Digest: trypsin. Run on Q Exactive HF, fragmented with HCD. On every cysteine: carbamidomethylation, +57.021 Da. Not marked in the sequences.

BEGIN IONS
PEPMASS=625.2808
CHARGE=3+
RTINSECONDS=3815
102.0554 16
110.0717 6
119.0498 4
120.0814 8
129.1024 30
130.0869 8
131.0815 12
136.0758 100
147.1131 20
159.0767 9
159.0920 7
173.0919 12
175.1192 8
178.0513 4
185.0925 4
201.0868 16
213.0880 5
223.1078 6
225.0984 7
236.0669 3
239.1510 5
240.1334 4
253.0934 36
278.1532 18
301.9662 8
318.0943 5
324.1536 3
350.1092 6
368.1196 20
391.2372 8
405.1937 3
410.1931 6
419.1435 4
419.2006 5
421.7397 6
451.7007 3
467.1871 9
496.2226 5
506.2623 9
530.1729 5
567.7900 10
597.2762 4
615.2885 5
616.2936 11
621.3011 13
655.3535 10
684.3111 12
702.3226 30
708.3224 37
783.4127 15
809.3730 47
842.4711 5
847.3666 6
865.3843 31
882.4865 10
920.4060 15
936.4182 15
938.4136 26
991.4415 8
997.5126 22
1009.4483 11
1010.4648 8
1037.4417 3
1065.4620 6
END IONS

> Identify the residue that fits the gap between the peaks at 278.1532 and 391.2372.
The spacing of 113.0840 matches leucine or isoleucine (L/I), whose residue mass is 113.0841.

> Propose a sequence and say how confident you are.
KQWGDSYAETSDDLMK
Assignment confidence: 0.99

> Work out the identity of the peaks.
imm. E at 102.0554, y1-H2O at 129.1024, y1-NH3 at 130.0869, imm. Y at 136.0758, y1 at 147.1131, imm. W at 159.0920, int. AE-CO at 173.0919, int. AE at 201.0868, b2-H2O at 239.1510, b2-NH3 at 240.1334, y2 at 278.1532, int. SDD at 318.0943, y3 at 391.2372, y7++ at 405.1937, int. TSDD at 419.1435, y9-H2O++ at 496.2226, y4 at 506.2623, b5-H2O at 597.2762, b5 at 615.2885, b6-H2O at 684.3111, b6 at 702.3226, y6 at 708.3224, y7 at 809.3730, b7-H2O at 847.3666, b7 at 865.3843, y8-H2O at 920.4060, b8 at 936.4182, y8 at 938.4136, y9-H2O at 991.4415, y9 at 1009.4483, b9 at 1065.4620

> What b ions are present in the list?
b5, b6, b7, b8 and b9.